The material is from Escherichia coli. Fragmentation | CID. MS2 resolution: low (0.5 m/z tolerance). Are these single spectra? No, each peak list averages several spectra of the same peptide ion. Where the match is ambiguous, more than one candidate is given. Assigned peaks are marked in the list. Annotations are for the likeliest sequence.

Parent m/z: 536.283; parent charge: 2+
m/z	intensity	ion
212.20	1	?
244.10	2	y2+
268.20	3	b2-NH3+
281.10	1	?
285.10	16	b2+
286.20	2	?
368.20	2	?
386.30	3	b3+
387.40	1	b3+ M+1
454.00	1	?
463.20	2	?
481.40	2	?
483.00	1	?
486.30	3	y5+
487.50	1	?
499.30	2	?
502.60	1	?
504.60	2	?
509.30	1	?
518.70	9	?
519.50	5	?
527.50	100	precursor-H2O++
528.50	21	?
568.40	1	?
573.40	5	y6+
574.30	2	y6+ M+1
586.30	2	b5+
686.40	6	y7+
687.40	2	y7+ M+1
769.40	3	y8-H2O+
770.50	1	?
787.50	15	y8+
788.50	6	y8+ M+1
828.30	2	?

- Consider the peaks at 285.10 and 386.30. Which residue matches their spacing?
  The spacing comes out at 101.20. That corresponds to threonine (T), residue mass 101.05.

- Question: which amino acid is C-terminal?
  Glutamine, Q.

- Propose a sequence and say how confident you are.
  FHTLSGGKPQ - 99%